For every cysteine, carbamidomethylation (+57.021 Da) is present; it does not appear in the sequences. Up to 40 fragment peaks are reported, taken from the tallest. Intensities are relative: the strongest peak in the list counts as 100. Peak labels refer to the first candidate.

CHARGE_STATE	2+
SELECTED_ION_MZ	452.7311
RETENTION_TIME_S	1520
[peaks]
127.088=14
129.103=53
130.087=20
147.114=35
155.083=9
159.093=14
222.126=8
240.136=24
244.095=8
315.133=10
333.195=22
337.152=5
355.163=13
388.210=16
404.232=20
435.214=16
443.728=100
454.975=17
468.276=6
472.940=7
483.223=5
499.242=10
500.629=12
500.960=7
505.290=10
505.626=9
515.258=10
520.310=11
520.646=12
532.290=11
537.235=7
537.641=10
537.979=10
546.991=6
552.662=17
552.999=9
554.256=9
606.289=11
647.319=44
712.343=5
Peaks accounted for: 147.114 (y1 +K); 333.195 (y2 +W); 404.232 (y3 +A); 532.290 (y4 +Q); 647.319 (y5 +D); 388.210 (y6^2+ +K); 129.103 (y1-H2O); 130.087 (y1-NH3); 240.136 (b2-H2O); 355.163 (b3-H2O); 483.223 (b4-H2O); 554.256 (b5-H2O); 443.728 (precursor-H2O^2+); 244.095 (internal DQ); 315.133 (internal DQA); 159.093 (imm. W)
Putative peptide: EKDQAWK (high)
Modified residues: none
Precursor mass error: +2.9 ppm
Cleavages seen: 6 of 6
From protein: Transcriptional adapter 3 (TADA3, O75528)
Position in protein: 412-418
Organism: Homo sapiens
Neutral mass: 903.448 Da

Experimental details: The sample was taken from Homo sapiens. Proteins were proteolysed with trypsin. Fragmentation was carried out by HCD.